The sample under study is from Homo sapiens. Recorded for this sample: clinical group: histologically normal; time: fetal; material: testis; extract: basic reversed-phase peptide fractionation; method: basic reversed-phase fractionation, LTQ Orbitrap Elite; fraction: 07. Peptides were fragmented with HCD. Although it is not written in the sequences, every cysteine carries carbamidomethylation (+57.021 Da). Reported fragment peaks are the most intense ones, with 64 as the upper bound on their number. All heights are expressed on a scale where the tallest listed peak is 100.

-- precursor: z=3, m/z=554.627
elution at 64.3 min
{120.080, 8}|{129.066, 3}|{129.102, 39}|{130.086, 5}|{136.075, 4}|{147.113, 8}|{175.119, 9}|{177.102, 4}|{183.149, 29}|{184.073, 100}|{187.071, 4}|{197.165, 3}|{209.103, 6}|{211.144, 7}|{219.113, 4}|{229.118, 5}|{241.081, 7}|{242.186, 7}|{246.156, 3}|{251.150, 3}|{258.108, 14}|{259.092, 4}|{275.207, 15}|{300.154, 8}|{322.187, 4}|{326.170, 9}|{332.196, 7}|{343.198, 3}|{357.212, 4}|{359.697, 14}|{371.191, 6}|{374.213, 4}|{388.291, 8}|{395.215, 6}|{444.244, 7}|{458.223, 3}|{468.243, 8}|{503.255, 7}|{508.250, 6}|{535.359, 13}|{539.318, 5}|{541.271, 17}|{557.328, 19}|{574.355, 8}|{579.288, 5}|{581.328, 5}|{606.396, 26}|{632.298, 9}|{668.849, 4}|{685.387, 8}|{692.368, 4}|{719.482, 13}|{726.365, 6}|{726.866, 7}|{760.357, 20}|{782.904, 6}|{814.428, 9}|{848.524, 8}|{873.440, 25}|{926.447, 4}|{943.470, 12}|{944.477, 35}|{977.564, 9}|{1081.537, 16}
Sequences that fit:
#1 PLDAALHALQEEQAR [0.99]
Modified residues: none
Monoisotopic mass: 1660.8533 Da
Bond coverage: 13 of 14
Species: Homo sapiens
Measured neutral mass: 1660.859 Da
Residues the ladder does not order: none
Peak labels: 175.119 y1; 183.149 a2; 211.144 b2; 246.156 y2; 258.108 int DAA; 300.154 int LDA; 322.187 int ALH; 326.170 b3; 359.697 b7^2; 371.191 int LQE; 374.213 y3; 395.215 b8^2; 468.243 b5; 503.255 y4; 541.271 y9^2; 581.328 b6; 632.298 y5; 668.849 y12^2; 726.365 y13^2; 726.866 y13^2 isotope; 760.357 y6; 782.904 y14^2; 873.440 y7; 944.477 y8; 1081.537 y9